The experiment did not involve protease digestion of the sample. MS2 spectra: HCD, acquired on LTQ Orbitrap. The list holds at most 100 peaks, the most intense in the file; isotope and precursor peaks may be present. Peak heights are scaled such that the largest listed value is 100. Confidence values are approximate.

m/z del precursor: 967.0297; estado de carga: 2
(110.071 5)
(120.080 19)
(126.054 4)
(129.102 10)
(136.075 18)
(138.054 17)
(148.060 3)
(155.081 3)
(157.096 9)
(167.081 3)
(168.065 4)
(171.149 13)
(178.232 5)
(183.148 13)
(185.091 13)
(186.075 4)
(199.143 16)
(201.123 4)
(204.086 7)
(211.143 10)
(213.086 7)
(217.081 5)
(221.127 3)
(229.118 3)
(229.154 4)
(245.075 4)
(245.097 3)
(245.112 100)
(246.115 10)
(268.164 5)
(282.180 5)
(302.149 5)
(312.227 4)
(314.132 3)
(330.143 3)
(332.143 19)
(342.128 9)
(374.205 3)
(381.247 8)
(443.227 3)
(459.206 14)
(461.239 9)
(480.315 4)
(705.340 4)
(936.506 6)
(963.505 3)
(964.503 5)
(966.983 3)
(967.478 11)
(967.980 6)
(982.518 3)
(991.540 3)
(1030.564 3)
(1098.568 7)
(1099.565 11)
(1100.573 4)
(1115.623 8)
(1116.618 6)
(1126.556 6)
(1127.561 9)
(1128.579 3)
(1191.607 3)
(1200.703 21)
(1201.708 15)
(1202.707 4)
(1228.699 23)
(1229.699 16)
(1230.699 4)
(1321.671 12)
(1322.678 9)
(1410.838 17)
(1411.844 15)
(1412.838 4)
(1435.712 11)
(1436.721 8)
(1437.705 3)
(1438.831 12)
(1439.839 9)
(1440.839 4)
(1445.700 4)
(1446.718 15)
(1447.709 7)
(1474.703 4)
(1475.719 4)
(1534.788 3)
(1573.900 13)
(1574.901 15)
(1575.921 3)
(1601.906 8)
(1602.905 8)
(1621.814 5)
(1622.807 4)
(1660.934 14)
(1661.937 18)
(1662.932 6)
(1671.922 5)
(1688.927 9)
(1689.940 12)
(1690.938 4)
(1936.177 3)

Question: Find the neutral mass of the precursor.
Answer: With 1.00728 as the proton mass, (m/z − 1.00728) × 2 = 1932.045 Da.

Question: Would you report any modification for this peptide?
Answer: No, none to report.

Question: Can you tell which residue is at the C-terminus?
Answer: Glutamate [E].

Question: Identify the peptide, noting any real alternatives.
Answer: VVISVNPYRSLPIYSPE (confidence 99%)

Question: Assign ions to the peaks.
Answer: imm(Y) = 136.08 | y1 = 148.06 | a2 = 171.15 | b2 = 199.14 | y2 = 245.11 | y2 isotope = 246.12 | b3 = 312.23 | y3-H2O = 314.13 | y3 = 332.14 | PIY internal = 374.21 | b4-H2O = 381.25 | PIYS internal = 461.24 | b5-H2O = 480.32 | y6 = 705.34 | b10 = 1115.62 | b10 isotope = 1116.62 | a11 = 1200.70 | a11 isotope = 1201.71 | a11 2nd isotope = 1202.71 | b11 = 1228.70 | b11 isotope = 1229.70 | b11 2nd isotope = 1230.70 | y11 = 1321.67 | y11 isotope = 1322.68 | a13 = 1410.84 | a13 isotope = 1411.84 | a13 2nd isotope = 1412.84 | y12 = 1435.71 | y12 isotope = 1436.72 | b13 = 1438.83 | b13 isotope = 1439.84 | b13 2nd isotope = 1440.84 | y13 = 1534.79 | a14 = 1573.90 | a14 isotope = 1574.90 | b14 = 1601.91 | b14 isotope = 1602.91 | y14 = 1621.81 | y14 isotope = 1622.81 | a15 = 1660.93 | a15 isotope = 1661.94 | a15 2nd isotope = 1662.93 | b15 = 1688.93 | b15 isotope = 1689.94 | b15 2nd isotope = 1690.94

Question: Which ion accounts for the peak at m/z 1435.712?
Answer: m/z 1435.712 = y12; the last 12 residues (NPYRSLPIYSPE), charge 1+.